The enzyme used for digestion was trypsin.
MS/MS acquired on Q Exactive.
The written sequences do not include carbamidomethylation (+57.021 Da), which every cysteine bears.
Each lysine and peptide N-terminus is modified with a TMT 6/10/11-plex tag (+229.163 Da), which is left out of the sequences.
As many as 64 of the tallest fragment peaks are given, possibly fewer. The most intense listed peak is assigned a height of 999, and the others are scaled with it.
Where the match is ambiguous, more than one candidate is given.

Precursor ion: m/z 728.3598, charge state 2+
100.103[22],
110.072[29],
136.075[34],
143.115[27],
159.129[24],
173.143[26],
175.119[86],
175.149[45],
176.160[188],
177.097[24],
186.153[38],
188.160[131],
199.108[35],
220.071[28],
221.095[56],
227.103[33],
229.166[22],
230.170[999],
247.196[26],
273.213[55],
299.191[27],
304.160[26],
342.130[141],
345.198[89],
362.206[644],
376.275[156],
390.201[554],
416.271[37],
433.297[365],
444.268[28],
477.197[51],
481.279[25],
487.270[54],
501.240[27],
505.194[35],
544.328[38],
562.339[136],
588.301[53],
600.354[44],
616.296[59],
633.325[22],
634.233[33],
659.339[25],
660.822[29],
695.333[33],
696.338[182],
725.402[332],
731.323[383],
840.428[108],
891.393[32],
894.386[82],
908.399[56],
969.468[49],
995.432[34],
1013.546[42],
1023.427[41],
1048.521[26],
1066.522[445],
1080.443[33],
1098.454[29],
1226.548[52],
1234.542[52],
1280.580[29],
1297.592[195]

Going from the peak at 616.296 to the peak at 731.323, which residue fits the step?
Spacing 115.027 -> aspartate (D), residue mass 115.027.

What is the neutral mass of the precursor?
It is 1454.705 Da, since (m/z − 1.00728) × 2 gives that value.

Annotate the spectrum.
ion	m/z
whole tag	230.17
a1	362.21
b1	390.20
y7	1066.52
b4	731.32
y2	433.30
y4	725.40
y1	376.28
PED internal	342.13
y3	562.34
y5	840.43
b5	894.39
b3	616.30
a3	588.30
y6	969.47
b6	1023.43
y3-H2O	544.33
y2-NH3	416.27
PEDY internal	505.19
PE-CO internal	199.11
a6	995.43
Y immonium	136.08
b7	1080.44
PEDYE internal	634.23
PE internal	227.10
y7-H2O	1048.52

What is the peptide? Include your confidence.
CPEDYEGK
Confidence: almost certain
Runners-up: nothing close

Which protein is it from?
Protein jagged-1 (JAG1, P78504), residues 551 to 558.